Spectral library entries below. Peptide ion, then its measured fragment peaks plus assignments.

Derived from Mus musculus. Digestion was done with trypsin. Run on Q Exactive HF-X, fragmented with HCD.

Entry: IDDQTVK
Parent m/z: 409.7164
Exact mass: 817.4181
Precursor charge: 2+
69.071, 5; 70.066, 9; 70.512, 1; 72.081, 3 immonium V; 84.045, 2 immonium Q-NH3;
84.081, 9 immonium K-NH3; 86.097, 100 immonium L/I; 94.318, 1; 101.071, 3 immonium Q; 104.053, 2;
110.072, 4; 111.061, 1; 112.087, 1; 120.081, 5; 129.102, 10 y1-H2O;
130.086, 5 y1-NH3; 136.076, 9; 143.118, 1; 145.061, 2; 147.113, 10 y1;
154.518, 1; 156.101, 2; 157.134, 2; 159.076, 24; 173.128, 2;
175.119, 6; 178.087, 2; 183.113, 5; 198.088, 2; 201.123, 9 a2;
217.418, 7; 223.108, 56; 229.118, 5 b2; 232.141, 2; 242.901, 1;
244.092, 2; 246.180, 5 y2; 248.088, 1; 251.102, 35; 276.103, 2;
304.127, 7; 310.907, 1; 322.140, 15; 327.130, 3; 328.689, 5;
335.192, 5; 335.694, 19; 347.227, 4 y3; 359.118, 4 int. DDQ; 392.206, 2;
400.713, 2 p-H2O++; 401.210, 2 p-NH3++; 442.154, 5; 457.275, 1 y4-H2O; 458.258, 2 y4-NH3;
460.165, 4 int. DDQT; 475.285, 3 y4; 541.225, 3; 555.271, 3; 590.315, 7 y5;
705.343, 12 y6; 706.335, 3; 773.622, 2
END
Probability correct: 99%